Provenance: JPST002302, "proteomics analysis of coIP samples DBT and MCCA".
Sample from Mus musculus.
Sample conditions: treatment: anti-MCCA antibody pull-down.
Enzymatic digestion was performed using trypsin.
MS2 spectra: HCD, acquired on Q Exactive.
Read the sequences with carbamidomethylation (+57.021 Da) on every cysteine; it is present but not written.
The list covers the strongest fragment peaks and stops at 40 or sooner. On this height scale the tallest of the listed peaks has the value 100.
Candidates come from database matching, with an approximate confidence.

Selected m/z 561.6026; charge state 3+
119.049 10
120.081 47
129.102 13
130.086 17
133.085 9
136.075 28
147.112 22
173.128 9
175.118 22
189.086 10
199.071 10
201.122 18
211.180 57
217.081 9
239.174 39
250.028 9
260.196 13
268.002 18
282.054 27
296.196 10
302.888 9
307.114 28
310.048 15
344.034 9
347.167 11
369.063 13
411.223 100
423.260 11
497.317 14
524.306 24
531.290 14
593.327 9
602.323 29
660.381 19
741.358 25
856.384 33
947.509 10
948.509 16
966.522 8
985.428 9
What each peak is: y1-H2O = 129.102, y1-NH3 = 130.086, imm. Y = 136.075, y1 = 147.112, int. LS-CO = 173.128, int. SE-CO = 189.086, int. SE-H2O = 199.071, int. LS = 201.122, a2 = 211.180, int. SE = 217.081, b2 = 239.174, y2 = 260.196, b3 = 296.196, b4 = 411.223, y3 = 423.260, b5 = 524.306, b6-H2O = 593.327, y6 = 741.358, y7 = 856.384, y8 = 985.428
First choice: (+26)-VLGDLSSEDGCTYLK
Confidence in the match: 85%
Other possibilities: -
PTMs: an acetaldehyde adduct on the N-terminus; Precursor error: -0.6 ppm; Share of listed intensity explained: 58%; Bonds covered: 10 of 14; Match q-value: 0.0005; Protein match: Methylcrotonoyl-CoA carboxylase subunit alpha, mitochondrial (Mccc1, Q99MR8); Position in protein: 581-595; Order not fixed by the main ion series: V1-L2, G10-T12